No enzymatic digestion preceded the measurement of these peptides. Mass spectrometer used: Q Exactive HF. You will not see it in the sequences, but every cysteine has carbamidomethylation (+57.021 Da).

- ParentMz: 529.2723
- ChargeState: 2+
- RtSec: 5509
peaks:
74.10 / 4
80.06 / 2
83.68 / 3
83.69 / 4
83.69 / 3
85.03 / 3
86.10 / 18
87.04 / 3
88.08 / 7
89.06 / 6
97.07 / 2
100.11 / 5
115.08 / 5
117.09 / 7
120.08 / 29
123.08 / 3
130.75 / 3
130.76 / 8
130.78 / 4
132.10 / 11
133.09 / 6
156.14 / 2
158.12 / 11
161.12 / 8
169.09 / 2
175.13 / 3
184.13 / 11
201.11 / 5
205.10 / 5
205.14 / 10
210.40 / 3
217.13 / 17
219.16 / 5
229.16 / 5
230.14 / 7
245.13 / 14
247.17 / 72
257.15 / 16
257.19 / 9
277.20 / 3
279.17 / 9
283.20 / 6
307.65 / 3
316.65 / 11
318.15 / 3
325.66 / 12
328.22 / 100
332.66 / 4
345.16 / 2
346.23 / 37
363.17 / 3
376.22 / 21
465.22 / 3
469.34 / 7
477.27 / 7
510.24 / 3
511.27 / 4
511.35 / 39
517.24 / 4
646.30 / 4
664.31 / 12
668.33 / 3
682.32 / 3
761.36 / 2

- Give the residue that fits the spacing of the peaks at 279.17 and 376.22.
  The gap comes to 97.05. The residue that fits is proline (P), residue mass 97.05.

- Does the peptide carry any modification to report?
  No modification to report.

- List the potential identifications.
  FGSAFATPFL
Estimated probability: 99%

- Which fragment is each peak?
  120.08 immonium F; 376.22 y3; 86.10 immonium L/I; 664.31 b7-H2O; 132.10 y1; 279.17 y2; 477.27 y4; 205.10 b2; 363.17 b4; 510.24 b5; 682.32 b7; 761.36 b8-H2O; 345.16 b4-H2O

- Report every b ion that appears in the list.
  b2, b4, b5 and b7.

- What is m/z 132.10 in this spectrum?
  m/z 132.10 is y1: the last residue (L), charge 1+.

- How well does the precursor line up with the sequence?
  Calculation gives m/z 529.2713, hence an error of +1.9 ppm.

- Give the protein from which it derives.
  Cytochrome c oxidase subunit 7C, mitochondrial (COX7C, P15954), residues 45 to 54.